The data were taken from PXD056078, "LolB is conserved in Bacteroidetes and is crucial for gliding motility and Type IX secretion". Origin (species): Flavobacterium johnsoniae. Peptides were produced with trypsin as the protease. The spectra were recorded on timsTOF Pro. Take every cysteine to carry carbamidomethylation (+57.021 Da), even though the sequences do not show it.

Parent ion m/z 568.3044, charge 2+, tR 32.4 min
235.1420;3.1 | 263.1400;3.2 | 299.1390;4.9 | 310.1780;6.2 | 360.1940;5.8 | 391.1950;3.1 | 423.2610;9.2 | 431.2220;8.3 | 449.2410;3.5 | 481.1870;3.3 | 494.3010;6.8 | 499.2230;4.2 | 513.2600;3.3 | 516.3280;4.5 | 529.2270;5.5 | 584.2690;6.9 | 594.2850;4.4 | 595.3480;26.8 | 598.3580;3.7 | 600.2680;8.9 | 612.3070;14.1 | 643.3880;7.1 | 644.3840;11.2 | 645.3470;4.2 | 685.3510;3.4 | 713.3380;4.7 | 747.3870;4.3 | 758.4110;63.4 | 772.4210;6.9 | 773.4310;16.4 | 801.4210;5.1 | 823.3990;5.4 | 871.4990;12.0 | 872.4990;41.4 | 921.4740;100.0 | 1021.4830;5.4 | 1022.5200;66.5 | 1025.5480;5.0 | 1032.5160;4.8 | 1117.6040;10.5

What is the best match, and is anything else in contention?
- ITYYTALYK, confident, 99%

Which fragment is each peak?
{"y2": 310.1780, "b3-H2O": 360.1940, "y3": 423.2610, "YTAL internal": 449.2410, "y4": 494.3010, "YYTA internal": 499.2230, "TYYT internal": 529.2270, "y5": 595.3480, "y6": 758.4110, "y7": 921.4740, "y8": 1022.5200}

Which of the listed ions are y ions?
y2, y3, y4, y5, y6, y7 and y8.

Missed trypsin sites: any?
Missed sites: 0.

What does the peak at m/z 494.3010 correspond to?
You are looking at y4 at m/z 494.3010, which corresponds to the last 4 residues (ALYK), charge 1+.

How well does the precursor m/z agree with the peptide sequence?
Error -1.6 ppm vs. calculated m/z 568.3053.